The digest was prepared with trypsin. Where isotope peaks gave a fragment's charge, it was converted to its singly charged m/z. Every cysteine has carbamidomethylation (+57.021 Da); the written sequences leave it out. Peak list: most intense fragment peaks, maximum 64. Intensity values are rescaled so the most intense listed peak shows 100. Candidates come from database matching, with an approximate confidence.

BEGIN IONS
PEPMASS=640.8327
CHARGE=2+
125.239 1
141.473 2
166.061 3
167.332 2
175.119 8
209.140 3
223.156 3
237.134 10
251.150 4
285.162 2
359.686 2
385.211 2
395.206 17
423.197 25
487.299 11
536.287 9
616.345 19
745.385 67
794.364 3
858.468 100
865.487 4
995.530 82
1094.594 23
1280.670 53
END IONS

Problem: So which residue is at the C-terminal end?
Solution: The residue is arginine (R).

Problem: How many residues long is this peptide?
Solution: 11 residues in total.

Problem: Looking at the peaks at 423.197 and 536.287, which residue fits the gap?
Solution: The match is leucine or isoleucine (L/I): gap 113.090, residue mass 113.084.

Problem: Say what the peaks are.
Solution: 175.119 (y(1)+); 209.140 (int(VH-CO)); 223.156 (int(HL-CO)); 237.134 (int(VH)); 251.150 (int(HL)); 395.206 (a(4)+); 423.197 (b(4)+); 487.299 (y(4)+); 536.287 (b(5)+); 616.345 (y(5)+); 745.385 (y(6)+); 794.364 (b(7)+); 858.468 (y(7)+); 995.530 (y(8)+); 1094.594 (y(9)+)

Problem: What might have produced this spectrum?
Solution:
- ADVHLEEAQIR	0.99

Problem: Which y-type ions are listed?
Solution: y1, y4, y5, y6, y7, y8 and y9.

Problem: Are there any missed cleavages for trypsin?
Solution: Missed cleavages: none.

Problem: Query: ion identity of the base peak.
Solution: The peak at m/z 858.468 is assigned to y(7)+, which represents the last 7 residues (LEEAQIR), charge 1+.

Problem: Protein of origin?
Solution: Structural maintenance of chromosomes protein (LOC118268960, A0A2H1WK95, Spodoptera frugiperda), residues 364 to 374; it is shared, with other genes numbering 1.